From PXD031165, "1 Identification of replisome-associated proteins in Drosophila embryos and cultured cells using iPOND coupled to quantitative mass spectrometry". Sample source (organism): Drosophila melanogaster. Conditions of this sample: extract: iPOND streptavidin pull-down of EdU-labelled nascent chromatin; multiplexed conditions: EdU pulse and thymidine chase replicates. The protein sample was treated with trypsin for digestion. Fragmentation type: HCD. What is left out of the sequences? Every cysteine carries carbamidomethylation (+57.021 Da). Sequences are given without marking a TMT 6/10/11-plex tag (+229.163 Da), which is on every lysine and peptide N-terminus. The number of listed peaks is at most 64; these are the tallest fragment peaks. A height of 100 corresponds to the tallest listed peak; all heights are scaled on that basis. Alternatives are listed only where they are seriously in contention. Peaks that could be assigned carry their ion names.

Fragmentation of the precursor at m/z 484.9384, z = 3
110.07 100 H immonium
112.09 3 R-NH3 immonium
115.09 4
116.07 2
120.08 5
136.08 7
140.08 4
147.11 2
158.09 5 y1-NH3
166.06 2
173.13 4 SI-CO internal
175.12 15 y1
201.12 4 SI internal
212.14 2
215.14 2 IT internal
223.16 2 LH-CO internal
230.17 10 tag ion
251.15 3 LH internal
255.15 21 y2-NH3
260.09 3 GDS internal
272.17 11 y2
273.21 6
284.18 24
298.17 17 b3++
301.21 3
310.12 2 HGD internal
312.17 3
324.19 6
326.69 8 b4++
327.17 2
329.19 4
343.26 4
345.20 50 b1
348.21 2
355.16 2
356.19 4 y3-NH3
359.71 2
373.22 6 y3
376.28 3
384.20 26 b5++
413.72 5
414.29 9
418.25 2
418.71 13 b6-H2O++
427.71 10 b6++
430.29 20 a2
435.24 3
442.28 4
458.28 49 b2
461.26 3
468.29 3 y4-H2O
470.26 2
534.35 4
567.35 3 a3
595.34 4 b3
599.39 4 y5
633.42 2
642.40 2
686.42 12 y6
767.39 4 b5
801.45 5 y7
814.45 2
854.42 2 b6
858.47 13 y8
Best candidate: DLHGDSIITPR 99%
Mods: only the fixed ones
Elemental formula: C60[13C]4H106N17[15N]O20
Calculated monoisotopic mass: 1451.7935 Da
Precursor mass error: -0.1 ppm
Matched intensity: 78%
Backbone bonds with an ion: 9 of 10
Protein's organism: Drosophila melanogaster
Order not shown by the fragments: none